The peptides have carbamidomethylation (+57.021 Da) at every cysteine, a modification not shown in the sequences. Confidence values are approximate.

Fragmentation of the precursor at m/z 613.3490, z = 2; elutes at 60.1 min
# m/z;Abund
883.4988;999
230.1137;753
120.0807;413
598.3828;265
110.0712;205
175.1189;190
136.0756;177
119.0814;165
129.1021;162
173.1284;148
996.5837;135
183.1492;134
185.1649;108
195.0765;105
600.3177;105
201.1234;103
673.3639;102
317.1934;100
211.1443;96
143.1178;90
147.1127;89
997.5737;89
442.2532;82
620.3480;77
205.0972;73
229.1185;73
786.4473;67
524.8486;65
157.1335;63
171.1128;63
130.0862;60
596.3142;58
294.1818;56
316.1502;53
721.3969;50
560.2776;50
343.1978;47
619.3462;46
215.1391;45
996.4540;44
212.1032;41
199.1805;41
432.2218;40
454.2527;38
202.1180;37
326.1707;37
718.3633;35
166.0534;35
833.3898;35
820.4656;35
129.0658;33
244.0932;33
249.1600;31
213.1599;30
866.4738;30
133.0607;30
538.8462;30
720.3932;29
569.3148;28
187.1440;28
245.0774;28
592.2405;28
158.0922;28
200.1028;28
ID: TQIPLLQDAAR
Match probability: 0.99
Molecular formula: C53H92N16O17; Calculated monoisotopic mass: 1224.6826 Da; Share of listed intensity explained: 46%; Cleavage: one end was not made by the enzyme
Identified fragments:
175.1189  y_1
317.1934  y_3
432.2218  y_4
560.2776  y_5
673.3639  y_6
786.4473  y_7
883.4988  y_8
442.2532  y_8 2+
996.5837  y_9
230.1137  b_2
343.1978  b_3
158.0922  y_1-NH3
866.4738  y_8-NH3
212.1032  b_2-H2O
326.1707  b_3-NH3
202.1180  a_2
183.1492  int. IP-CO
211.1443  int. IP
244.0932  int. QD

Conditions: The peptides come from proteins digested with trypsin. Setup: Orbitrap Exploris 480, HCD.